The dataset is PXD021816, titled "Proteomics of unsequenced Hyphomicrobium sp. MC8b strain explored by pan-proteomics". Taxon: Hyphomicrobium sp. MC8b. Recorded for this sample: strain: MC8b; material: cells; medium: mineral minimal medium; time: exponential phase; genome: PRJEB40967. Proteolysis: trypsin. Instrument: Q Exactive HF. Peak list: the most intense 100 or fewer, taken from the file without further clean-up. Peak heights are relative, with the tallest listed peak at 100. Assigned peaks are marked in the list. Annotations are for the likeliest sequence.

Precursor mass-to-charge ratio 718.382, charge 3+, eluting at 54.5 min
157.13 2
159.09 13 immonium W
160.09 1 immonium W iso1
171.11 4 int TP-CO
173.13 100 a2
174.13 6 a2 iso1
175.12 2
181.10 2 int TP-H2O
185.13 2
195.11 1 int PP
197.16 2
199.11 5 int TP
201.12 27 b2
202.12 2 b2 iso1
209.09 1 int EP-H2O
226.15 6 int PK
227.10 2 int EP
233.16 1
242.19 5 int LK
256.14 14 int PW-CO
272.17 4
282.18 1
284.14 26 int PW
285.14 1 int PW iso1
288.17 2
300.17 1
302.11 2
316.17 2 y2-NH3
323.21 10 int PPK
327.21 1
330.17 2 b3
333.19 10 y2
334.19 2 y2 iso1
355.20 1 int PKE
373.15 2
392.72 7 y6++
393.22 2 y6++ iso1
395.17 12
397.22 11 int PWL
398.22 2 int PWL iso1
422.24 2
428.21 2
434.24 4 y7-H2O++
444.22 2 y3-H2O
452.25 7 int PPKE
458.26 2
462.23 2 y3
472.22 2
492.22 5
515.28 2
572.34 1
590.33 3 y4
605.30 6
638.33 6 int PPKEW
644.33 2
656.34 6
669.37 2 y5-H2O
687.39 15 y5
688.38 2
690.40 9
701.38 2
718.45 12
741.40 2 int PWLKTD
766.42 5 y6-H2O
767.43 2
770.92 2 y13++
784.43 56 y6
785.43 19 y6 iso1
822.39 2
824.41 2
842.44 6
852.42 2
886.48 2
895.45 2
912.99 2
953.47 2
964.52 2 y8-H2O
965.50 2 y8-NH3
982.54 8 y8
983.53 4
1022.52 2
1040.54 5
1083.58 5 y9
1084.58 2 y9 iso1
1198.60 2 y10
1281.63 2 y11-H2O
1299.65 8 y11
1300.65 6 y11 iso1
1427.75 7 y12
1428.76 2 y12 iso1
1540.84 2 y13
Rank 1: SIEPWLKTDTPTPPKEWK
How sure: high, 99%
PTMs: none
Elemental formula: C101H153N23O29
Calculated monoisotopic mass: 2152.1205 Da
Share of listed intensity explained: 78%
Backbone bonds with an ion: 13 of 17
From protein: Succinate dehydrogenase iron-sulfur subunit (sdhB, N0BGM7)
Protein positions: 138-155